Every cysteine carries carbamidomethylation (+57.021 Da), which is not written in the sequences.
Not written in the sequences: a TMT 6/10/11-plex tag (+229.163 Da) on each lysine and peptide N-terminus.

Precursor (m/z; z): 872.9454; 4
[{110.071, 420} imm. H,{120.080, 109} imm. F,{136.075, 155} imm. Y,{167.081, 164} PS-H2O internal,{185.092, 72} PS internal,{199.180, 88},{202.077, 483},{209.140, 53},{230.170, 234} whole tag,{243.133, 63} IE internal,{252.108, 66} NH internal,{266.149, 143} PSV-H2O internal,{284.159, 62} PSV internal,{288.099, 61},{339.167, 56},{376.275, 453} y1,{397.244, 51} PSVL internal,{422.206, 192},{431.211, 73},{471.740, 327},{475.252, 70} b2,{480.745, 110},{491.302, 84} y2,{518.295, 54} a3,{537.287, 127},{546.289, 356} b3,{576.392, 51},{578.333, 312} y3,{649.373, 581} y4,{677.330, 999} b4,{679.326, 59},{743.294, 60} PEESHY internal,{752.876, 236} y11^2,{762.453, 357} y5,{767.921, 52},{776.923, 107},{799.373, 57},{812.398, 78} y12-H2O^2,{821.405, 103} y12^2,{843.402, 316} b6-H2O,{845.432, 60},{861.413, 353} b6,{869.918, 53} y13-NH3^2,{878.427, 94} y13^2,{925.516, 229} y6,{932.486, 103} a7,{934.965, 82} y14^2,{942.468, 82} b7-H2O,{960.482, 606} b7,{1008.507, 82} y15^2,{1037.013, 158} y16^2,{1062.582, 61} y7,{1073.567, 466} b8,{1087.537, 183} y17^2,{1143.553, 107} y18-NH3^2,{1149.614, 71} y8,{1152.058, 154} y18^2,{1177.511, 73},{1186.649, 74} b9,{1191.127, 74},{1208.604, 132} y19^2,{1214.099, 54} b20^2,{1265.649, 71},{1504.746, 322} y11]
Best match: MNAMPSVLIETGFINHPEESHYIASDK
Est. probability: 0.99
Calculated mass: 3487.7522 Da | Precursor error: +0.1 ppm | Intensity explained: 81% | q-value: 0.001 | From protein: N-acetylmuramoyl-L-alanine amidase (EU348_12515, A0A411DU74) | Measured neutral mass: 3487.752 Da

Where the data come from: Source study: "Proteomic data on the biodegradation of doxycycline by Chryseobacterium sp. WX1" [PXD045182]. The sample was sourced from Chryseobacterium sp. P567. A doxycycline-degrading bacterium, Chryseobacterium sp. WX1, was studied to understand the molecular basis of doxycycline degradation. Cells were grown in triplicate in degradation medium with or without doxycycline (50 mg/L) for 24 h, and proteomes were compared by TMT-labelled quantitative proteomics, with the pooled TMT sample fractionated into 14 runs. Proteolytic enzyme: trypsin. The fragmentation method was HCD, and the measurements were made on Orbitrap Exploris 480.